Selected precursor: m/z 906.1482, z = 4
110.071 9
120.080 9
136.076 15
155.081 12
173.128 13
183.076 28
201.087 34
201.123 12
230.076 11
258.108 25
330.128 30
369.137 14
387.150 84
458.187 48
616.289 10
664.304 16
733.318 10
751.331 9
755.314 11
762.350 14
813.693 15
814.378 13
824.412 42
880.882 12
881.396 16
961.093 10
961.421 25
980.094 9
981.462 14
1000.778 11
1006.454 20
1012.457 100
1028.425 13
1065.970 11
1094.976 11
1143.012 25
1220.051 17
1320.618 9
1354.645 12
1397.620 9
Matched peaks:
755.314,y6+
1028.425,y8+
1397.620,y12+
880.882,y15++
1065.970,y18++
1143.012,y20++
762.350,y20+++
1220.051,y22++
813.693,y22+++
961.093,y28+++
980.094,y29+++
1012.457,y30+++
201.087,b2+
330.128,b3+
387.150,b4+
458.187,b5+
183.076,b2-H2O+
369.137,b4-H2O+
155.081,int(PG)
173.128,int(LS-CO)
201.123,int(LS)
258.108,int(AEG)
110.071,imm H
120.080,imm F
961.421,y28+++ isotope
Peptide matches: {"[Acetyl]-SAEGAEPGPGSGSGPGPGPLC[Carbamidomethyl]PEHGQALSWFC[Carbamidomethyl]GSER": 0.90}
Formula: C153H225N45O54S2; Calculated mass: 3620.5685 Da; Share of listed intensity explained: 73%; Bond coverage: 14 of 35; Source protein: B box and SPRY domain-containing protein (BSPRY, Q5W0U4); Location: 2-37; Protein's organism: Homo sapiens; Precursor neutral mass: 3620.564 Da

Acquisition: Organism: Homo sapiens. Conditions of this sample: material: colorectal tissue, microdissected cells (FFPE); clinical group: adenoma. The proteins underwent trypsin digestion. MS/MS fragmentation: HCD.